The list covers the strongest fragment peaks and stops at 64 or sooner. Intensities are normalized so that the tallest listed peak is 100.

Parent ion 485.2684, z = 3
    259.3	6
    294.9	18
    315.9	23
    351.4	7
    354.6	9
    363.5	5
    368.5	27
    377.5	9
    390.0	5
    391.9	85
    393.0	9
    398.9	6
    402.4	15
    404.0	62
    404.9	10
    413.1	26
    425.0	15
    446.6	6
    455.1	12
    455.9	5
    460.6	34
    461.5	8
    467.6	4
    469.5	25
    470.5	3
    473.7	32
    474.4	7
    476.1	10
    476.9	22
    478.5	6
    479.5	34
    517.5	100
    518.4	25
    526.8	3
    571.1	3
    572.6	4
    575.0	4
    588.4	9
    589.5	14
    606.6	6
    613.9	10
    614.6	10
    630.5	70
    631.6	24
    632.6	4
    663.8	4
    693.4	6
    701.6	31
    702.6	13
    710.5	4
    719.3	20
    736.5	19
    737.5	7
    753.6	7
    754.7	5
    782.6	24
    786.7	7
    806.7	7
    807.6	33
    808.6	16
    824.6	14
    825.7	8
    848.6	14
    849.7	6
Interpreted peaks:
| m/z | ion |
|---|---|
| 517.5 | y4 |
| 630.5 | y5 |
| 404.0 | b8-H2O²⁺ or y11-H2O³⁺ |
| 460.6 | y8²⁺ |
| 479.5 | precursor-H2O³⁺ |
| 701.6 | y6 |
| 368.5 | b7-H2O²⁺ |
| 413.1 | b8²⁺ |
| 469.5 | b9²⁺ |
| 631.6 | y5 iso1 |
| 315.9 | y5²⁺ |
| 294.9 | b6-H2O²⁺ |
| 402.4 | y3 |
| 425.0 | y7²⁺ |
| 848.6 | y7 |
| 824.6 | b8 |
| 702.6 | y6 iso1 |
| 613.9 | y11²⁺ |
| 377.5 | b7²⁺ |
| 588.4 | b6-H2O |
| 825.7 | b8 iso1 |
| 351.4 | y6²⁺ |
| 753.6 | b7 |
| 849.7 | y7 iso1 |
| 606.6 | b6 |
| 478.5 | b4 |
Ranked matches:
1) QVIHGAFALDNLR: 0.99
Modifications: none | Error: -0.3 ppm | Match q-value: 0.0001 | Residues the ladder does not order: Q1-V2, I3-H4, N11-R13

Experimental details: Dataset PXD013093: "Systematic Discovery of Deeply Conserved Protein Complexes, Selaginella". The sample originates from Selaginella moellendorffii. Sample conditions: run type: fraction series; material: green tissue; extract: native protein extract, size exclusion chromatography; fraction: SEC fraction 20. Protein cleavage by trypsin. The peptides were measured on Orbitrap Fusion Lumos. Fragment m/z values are accurate only to about 0.5.